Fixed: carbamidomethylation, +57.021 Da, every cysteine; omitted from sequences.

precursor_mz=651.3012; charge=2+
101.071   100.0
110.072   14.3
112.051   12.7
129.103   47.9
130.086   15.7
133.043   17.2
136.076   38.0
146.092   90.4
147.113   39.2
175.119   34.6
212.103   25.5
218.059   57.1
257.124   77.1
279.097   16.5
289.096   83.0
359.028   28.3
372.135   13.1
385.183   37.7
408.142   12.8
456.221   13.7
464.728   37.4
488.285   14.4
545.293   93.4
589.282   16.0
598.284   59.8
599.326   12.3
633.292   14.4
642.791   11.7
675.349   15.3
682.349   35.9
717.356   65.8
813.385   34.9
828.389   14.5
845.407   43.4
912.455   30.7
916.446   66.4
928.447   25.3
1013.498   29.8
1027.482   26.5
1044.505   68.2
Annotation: {"y(1)": 147.113, "y(5)": 545.293, "y(6)": 682.349, "y(7)": 813.385, "y(8)": 912.455, "y(9)": 1013.498, "b(2)": 218.059, "b(3)": 289.096, "y(1)-H2O": 129.103, "y(1)-NH3": 130.086, "b(4)-H2O": 372.135, "a(1)": 133.043, "precursor-NH3++": 642.791, "imm H": 110.072}
Peptide: CGATVMHPATEK
Chance of being right: 99%
Mods: only the fixed ones; Formula: C53H88N16O18S2; Calculated monoisotopic mass: 1300.5904 Da; Mass error: -2.0 ppm; Explained intensity: 35%; Source protein: Superoxide reductase (Desulfoferredoxin) (GL50803_0061550, A0A644EY12); Protein positions: 34-45; Species: Giardia intestinalis; Observed mass: 1300.588 Da; Order taken from the database: C1-G2, P8-E11

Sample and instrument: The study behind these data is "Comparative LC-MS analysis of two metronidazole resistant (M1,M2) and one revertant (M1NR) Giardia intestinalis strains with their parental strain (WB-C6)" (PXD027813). Biological source: Giardia lamblia ATCC 50803. Conditions of this sample: material: trophozoite cells; medium: TYI-S-33; strain: WB-C6; genotype: parental, metronidazole sensitive. Proteolysis was carried out with trypsin. Precursors were fragmented using HCD; instrument: Q Exactive Plus.